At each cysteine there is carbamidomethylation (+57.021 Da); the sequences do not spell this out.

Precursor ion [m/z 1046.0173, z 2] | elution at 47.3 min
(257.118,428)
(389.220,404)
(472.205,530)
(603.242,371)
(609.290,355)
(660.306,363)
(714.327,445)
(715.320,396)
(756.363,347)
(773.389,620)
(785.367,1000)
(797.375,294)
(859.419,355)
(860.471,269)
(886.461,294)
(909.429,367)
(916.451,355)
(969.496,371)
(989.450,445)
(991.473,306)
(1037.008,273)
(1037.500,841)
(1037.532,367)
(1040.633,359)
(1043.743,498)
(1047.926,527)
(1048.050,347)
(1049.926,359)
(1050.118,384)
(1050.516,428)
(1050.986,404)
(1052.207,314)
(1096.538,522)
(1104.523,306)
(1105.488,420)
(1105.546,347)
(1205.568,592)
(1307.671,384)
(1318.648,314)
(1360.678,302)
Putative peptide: LFQQQQLTFTAALEHCR (90%)
PTMs: only the fixed ones
Molecular formula: C92H143N27O27S
Calculated mass: 2090.0367 Da
Explained intensity: 40%
Bonds covered: 7 of 16
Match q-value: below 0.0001
Residues the ladder does not order: L1-Q3, F9-A11, L13-E14, H15-R17
Interpreted peaks: y3 = 472.205, y5 = 714.327, y6 = 785.367, y9 = 1104.523, y10 = 1205.568, y11 = 1318.648, b3 = 389.220, b6 = 773.389, b7 = 886.461, b6-NH3 = 756.363, b8-H2O = 969.496, b12-NH3 = 1360.678, precursor-H2O^2 = 1037.008, precursor-NH3^2 = 1037.500

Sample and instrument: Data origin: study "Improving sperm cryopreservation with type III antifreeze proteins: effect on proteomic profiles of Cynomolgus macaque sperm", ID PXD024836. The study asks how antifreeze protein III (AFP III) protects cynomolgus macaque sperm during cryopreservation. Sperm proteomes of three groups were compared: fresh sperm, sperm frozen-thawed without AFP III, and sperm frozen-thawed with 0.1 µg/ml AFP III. Experimental condition: organism: Macaca fascicularis; material: sperm. The peptides come from proteins digested with trypsin. Acquisition instrument: timsTOF Pro.